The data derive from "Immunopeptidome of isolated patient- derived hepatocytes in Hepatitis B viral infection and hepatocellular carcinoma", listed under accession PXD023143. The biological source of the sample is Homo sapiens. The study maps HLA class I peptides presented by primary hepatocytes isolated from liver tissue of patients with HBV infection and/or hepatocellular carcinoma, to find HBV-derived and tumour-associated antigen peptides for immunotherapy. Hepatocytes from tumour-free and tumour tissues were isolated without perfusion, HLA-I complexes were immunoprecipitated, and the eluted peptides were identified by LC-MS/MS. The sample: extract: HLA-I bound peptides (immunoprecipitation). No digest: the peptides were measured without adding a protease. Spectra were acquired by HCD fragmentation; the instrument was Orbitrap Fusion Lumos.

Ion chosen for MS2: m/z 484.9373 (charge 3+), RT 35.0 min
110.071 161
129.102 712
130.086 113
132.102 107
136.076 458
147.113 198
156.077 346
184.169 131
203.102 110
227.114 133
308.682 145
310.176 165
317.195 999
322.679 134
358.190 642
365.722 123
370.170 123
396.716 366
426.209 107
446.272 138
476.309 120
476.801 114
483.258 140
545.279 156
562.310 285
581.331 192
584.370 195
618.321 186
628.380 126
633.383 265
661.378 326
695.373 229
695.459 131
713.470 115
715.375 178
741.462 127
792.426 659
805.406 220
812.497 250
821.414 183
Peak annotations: 147.113 = y1 +K | 310.176 = y2 +Y | 581.331 = y5 +SAI | 695.373 = y6 +N | 792.426 = y7 +P | 396.716 = y7^2+ | 562.310 = b4 | 661.378 = b5 +V | 129.102 = y1-18 | 130.086 = y1-17 | 545.279 = b4-17 | 322.679 = b5-17^2+ | 633.383 = a5 | 370.170 = internal PNSA | 483.258 = internal PNSAI | 136.076 = immonium Y
Sequence: KRYNVPNSAIYK, probability 99%
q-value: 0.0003; Measured neutral mass: 1451.790 Da; Order not fixed by the main ion series: K1-N4, S8-I10